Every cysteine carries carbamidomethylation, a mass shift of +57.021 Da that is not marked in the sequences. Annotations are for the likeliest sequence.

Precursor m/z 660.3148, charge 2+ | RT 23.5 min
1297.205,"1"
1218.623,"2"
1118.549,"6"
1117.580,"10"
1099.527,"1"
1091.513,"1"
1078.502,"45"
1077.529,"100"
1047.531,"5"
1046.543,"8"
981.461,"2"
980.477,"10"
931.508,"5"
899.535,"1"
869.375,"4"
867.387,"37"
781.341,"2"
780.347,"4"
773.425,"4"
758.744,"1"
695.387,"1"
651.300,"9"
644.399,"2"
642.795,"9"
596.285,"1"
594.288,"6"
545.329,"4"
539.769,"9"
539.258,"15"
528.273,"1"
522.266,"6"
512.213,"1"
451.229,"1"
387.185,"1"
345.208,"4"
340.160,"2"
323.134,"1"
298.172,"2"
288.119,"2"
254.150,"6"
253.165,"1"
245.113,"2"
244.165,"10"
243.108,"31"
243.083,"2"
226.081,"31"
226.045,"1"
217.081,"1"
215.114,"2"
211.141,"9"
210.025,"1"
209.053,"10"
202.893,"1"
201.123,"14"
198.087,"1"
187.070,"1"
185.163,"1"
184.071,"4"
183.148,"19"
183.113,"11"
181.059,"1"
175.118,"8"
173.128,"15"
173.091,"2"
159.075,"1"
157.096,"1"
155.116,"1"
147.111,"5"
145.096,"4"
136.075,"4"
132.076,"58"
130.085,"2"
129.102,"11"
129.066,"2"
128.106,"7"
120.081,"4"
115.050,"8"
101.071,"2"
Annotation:
175.118: y1+
451.229: y3+
522.266: y4+
651.300: y5+
780.347: y6+
867.387: y7+
980.477: y8+
1077.529: y9+
539.258: y9++
243.108: b2+
340.160: b3+
594.288: y10-H2O++
226.081: b2-NH3+
323.134: b3-NH3+
781.341: b7-NH3+
215.114: a2+
173.128: int IS-CO
183.113: int IS-H2O
201.123: int IS
217.081: int SE
101.071: immonium Q
120.081: immonium F
Interpretation: NQPISEEAFER
Probability correct: 0.99
Alternatives: n/a
Formula: C56H86N16O21; Calculated monoisotopic mass: 1318.6153 Da; Error: -0.2 ppm; Matched intensity: 50%; Protein: Phosphoenolpyruvate carboxykinase (ATP) (pckA, P54418); Cleavage: one end was not made by the enzyme

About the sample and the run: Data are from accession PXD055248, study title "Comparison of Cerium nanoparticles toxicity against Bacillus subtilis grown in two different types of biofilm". Species: Bacillus subtilis. The sample: strain: NCIB3610. Cleavage enzyme: trypsin. The mass spectrometer was Q Exactive.